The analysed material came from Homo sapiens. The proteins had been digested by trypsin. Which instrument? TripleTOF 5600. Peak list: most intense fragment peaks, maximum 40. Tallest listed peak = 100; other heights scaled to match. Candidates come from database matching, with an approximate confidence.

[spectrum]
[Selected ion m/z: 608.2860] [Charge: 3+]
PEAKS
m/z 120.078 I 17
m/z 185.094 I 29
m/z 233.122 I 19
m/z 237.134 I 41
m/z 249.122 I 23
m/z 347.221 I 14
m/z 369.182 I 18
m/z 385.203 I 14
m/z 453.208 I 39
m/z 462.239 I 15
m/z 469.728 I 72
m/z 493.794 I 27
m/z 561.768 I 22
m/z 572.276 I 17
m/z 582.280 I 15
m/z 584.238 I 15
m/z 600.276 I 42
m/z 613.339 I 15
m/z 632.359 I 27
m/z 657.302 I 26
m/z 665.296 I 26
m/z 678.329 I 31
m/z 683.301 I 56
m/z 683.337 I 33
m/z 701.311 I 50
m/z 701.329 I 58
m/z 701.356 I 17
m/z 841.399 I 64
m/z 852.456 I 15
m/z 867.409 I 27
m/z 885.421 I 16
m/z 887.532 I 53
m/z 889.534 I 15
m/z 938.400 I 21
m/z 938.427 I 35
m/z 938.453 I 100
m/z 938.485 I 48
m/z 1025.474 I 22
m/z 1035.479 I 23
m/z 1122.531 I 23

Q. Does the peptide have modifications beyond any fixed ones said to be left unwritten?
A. No modifications to list.

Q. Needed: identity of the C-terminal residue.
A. The residue is lysine (K).

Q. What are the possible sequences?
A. {"VHTDFTPSPYDTDSLK": "confident"}

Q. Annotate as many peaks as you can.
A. 678.329 (y6), 841.399 (y7), 938.453 (y8), 469.728 (y8++), 1025.474 (y9), 1122.531 (y10), 561.768 (y10++), 237.134 (b2), 453.208 (b4), 600.276 (b5), 701.329 (b6), 885.421 (b8), 867.409 (b8-H2O), 185.094 (internal-PS), 249.122 (internal-FT), 120.078 (immonium F)

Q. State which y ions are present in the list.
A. y6, y7, y8, y9 and y10.

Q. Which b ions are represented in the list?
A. b2, b4, b5, b6 and b8.